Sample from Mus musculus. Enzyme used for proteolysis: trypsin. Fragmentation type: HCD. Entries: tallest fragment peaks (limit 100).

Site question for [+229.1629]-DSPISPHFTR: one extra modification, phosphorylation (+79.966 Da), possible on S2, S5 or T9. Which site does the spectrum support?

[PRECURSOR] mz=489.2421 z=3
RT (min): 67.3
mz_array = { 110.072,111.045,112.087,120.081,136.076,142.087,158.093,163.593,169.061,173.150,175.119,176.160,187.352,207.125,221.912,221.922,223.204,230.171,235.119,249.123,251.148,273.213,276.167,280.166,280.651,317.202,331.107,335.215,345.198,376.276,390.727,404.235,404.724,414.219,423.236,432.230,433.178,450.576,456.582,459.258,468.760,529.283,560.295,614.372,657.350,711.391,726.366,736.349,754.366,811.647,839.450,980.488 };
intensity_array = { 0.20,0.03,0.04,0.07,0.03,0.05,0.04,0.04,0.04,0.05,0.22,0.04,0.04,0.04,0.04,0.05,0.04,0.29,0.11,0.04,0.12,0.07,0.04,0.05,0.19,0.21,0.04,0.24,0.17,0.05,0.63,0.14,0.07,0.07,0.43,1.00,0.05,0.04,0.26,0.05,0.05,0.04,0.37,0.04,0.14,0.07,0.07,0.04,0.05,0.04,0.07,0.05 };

Localization to S5 is in line with b2 at 432.230 and b3 at 529.283; localization to S2 is not. Ion(s) y4^2 at 280.651, y3 at 423.236 and y4 at 560.295: match for S5, no match for T9. With the modification at S5, the peptide reads [+229.1629]-DSPIS[+79.9663]PHFTR.

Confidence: 0.99
Ions assigned:
432.230: b2
423.236: y3
560.295: y4
230.171: cleaved tag
456.582: precursor-98^3
175.119: y1
317.202: a1
110.072: Imm-H
280.651: y4^2
345.198: b1
404.235: a2
657.350: y5
235.119: internal PH
839.450: y7-98
711.391: b5-98
120.081: Imm-F
726.366: y6-98
414.219: b2-18
468.760: y8-98^2
112.087: Imm-R-17
158.093: y1-17
249.123: internal FT
529.283: b3
276.167: y2
207.125: internal PH-28